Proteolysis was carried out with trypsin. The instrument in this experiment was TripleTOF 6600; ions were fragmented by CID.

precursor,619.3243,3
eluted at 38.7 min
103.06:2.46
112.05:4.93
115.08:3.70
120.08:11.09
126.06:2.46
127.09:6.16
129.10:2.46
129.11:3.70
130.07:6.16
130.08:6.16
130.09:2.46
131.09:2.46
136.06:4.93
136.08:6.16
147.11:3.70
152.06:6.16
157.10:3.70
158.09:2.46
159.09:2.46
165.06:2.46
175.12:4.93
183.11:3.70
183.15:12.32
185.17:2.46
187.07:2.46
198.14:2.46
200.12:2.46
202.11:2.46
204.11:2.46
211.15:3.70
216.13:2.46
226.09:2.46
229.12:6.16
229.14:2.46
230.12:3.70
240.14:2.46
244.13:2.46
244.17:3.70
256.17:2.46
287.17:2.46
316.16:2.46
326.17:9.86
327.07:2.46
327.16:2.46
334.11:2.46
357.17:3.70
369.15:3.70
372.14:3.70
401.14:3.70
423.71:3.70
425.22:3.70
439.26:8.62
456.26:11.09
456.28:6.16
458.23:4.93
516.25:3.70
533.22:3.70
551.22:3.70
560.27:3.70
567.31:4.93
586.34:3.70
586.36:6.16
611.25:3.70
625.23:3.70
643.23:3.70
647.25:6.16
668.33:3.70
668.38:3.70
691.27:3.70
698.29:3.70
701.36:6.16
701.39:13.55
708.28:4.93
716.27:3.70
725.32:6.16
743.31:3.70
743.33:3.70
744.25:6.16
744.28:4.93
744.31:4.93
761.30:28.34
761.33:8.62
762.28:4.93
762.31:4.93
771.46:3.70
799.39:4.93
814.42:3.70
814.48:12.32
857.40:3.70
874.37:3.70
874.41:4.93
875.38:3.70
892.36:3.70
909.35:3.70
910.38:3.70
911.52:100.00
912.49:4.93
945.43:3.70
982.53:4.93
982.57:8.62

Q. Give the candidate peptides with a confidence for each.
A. TTGTGDNNLAPLDLQTPK
Match confidence: 99%

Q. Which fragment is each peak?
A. 130.08 (y1-NH3), 147.11 (y1), 401.14 (GDNN internal), 456.26 (y8 2+), 458.23 (DLQT internal), 533.22 (b6), 567.31 (PLDLQ internal), 586.36 (y5), 647.25 (b7), 701.39 (y6), 743.31 (b8-H2O), 744.28 (b8-NH3), 761.30 (b8), 814.48 (y7), 874.41 (b9), 911.52 (y8), 945.43 (b10), 982.57 (y9)

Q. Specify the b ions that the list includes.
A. b6, b7, b8, b9 and b10.

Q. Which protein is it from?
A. Peroxidase (A0A803NSN1), residues 223 to 240; the same sequence is also encoded elsewhere (other genes: 1).

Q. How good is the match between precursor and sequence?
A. The computed m/z is 619.3181; the error is therefore +10.1 ppm.